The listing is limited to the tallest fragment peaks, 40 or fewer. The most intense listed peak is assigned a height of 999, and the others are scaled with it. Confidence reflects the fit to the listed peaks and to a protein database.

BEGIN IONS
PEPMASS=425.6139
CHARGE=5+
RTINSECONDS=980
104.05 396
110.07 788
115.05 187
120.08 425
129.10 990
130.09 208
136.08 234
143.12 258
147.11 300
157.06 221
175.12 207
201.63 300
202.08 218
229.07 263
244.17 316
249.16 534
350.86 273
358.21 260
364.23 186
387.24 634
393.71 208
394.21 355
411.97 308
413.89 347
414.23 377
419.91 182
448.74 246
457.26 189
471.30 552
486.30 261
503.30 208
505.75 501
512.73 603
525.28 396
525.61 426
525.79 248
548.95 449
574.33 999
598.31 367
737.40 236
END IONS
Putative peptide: SNMFAHESGIHADGALKNPK
Reliability: 0.99
Formula: C91H142N28O29S | Backbone bonds with an ion: 10 of 19 | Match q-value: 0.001 | Precursor neutral mass: 2123.033 Da | Residues the ladder does not order: S1-N2, M3-F4, H6-I10, A12-D13, G14-L16
Peaks accounted for:
129.10 → y1-H2O
110.07 → immonium H
548.95 → y16^3
525.61 → y15^3 iso1
120.08 → immonium F
525.28 → y15^3
104.05 → immonium M
244.17 → y2
147.11 → y1
350.86 → y10^3
486.30 → y4
358.21 → y3
525.79 → y10^2
202.08 → b2
130.09 → y1-NH3
457.26 → y9^2
364.23 → y7^2

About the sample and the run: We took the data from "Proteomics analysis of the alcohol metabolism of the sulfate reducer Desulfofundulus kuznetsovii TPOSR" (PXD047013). Origin (species): Desulfofundulus sp. TPOSR. Recorded for this sample: strain: TPOSR (DSM 110707); genome: GCF_011393055.1; material: cells; treatment: lactate (20 mM) as electron donor; time: mid-exponential phase. Peptides were produced with trypsin as the protease. Tandem mass spectra were obtained on Orbitrap Exploris 480 by means of HCD fragmentation.